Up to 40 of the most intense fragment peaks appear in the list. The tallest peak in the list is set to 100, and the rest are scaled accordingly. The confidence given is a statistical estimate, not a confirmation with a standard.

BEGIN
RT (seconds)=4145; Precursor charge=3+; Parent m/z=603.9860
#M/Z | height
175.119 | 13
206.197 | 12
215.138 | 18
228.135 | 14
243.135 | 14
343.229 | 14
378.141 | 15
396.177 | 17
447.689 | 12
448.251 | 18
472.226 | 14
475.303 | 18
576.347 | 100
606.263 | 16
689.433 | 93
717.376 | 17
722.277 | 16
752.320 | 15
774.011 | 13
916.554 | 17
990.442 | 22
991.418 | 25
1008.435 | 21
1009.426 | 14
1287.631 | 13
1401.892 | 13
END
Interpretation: QHEVEEAANILTATRK (confidence 90%)
Calculated monoisotopic mass: 1808.9381 Da | Intensity explained: 65% | Cleavages seen: 6 of 15 | From protein: Arf-GAP with coiled-coil, ANK repeat and PH domain-containing protein 2 (Acap2, Q6ZQK5) | Residues: 149-164 | Organism: Mus musculus | Order not shown by the fragments: Q1-E6, A13-K16
Peak assignments:
y4 475.303
y5 576.347
y6 689.433
y8 916.554
b6 752.320
b9 1008.435
b3-NH3 378.141
b5-NH3 606.263
b9-H2O 990.442
b9-NH3 991.418
internal LT 215.138
internal NI 228.135

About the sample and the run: The sample comes from Mus musculus. Enzyme: trypsin. Instrument = Orbitrap Exploris 480; fragmentation = HCD.